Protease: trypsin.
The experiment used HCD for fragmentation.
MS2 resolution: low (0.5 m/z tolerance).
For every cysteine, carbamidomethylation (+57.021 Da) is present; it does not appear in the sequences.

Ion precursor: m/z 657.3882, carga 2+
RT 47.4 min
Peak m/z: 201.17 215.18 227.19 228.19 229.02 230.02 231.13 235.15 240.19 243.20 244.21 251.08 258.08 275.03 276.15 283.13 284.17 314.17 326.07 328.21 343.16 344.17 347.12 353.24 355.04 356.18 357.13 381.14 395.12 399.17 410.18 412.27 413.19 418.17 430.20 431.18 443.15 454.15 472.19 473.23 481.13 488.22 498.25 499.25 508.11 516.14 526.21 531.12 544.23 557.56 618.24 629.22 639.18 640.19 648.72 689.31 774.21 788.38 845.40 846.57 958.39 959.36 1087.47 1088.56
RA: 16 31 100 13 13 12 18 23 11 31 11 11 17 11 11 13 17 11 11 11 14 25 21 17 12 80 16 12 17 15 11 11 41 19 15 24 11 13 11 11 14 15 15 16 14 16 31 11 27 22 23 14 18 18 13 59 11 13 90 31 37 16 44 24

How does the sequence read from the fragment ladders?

The neutral mass of the precursor (m/z 657.3882, 2+) is 1312.762 Da.

y series, C-terminal end first, starting from the mass of water plus a proton (19.018):
y2 276.15: +257.13 = possibly A + W, or C(+57.02) + P, or E + K/Q, or R + T (order not shown)
y3 347.12: +70.97 = A
y4 418.17: +71.05 = A
y5 531.12: +112.95 = L/I
y6 618.24: +87.12 = S
y7 689.31: +71.07 = A
y8 788.38: +99.07 = V
y9 845.40: +57.02 = G
y10 958.39: +112.99 = L/I
y11 1087.47: +129.08 = E
From the final y ion to the whole peptide (MH+): 226.30 = possibly E + P, or L/I + L/I (order not shown)

b ladder (N-terminus first), start = proton (1.007):
b2 227.19: +226.18 = possibly E + P, or L/I + L/I (order not shown)
b3 356.18: +128.99 = E
b5 526.21: +170.03 = possibly A + V, or G + L/I (order not shown)

What the steps support is <gap 226.18>ELGVASLAA<gap 257.13>; they leave the rest open. Read L as L or I.

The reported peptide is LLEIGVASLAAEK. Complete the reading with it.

Gap 226.18 -> LL (226.168)
Gap 257.13 -> EK (257.138)
Whole peptide: calculated 1312.760 Da, measured 1312.762.

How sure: 99%
Annotation:
276.15 y2
347.12 y3
418.17 y4
531.12 y5
618.24 y6
689.31 y7
788.38 y8
845.40 y9
958.39 y10
1087.47 y11
544.23 y11^2
227.19 b2
356.18 b3
526.21 b5
258.08 y2-18
328.21 a3
498.25 a5
357.13 b3 isotope
846.57 y9 isotope
959.36 y10 isotope
1088.56 y11 isotope